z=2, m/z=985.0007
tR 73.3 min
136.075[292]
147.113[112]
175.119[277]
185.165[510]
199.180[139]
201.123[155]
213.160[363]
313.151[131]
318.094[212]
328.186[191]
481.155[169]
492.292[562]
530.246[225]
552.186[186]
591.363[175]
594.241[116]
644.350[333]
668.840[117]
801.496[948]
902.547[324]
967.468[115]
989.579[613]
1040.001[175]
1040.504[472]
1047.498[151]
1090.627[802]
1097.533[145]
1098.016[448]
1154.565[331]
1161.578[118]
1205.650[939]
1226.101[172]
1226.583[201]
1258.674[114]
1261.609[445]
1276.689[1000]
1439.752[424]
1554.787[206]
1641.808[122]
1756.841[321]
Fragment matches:
175.12,y1
492.29,y4
591.36,y5
801.50,y7
902.55,y8
989.58,y9
1090.63,y10
1205.65,y11
1276.69,y12
1439.75,y13
1554.79,y14
1641.81,y15
1756.84,y16
213.16,b2
328.19,b3
530.25,b5
1258.67,y12-H2O
185.17,a2
318.09,int DSD
481.16,int DSDY
136.08,Y immonium
First choice: IVDSDYADTSTPLVGFLR 0.99
Modifications: none; Precursor error: +1.4 ppm; Bonds covered: 13 of 17; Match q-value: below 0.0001

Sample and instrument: Sample from Maribacter sp. MAR_2009_72. Conditions of this sample: strain: MAR_2009_72 (DSM 29384); material: cells; medium: HaHa_100V with 0.3 g/L casamino acids; treatment: galactose; dose: 2 g/L; time: harvest at OD600 0.25. Peptides were generated by digestion with trypsin. Measured on Q Exactive HF (HCD).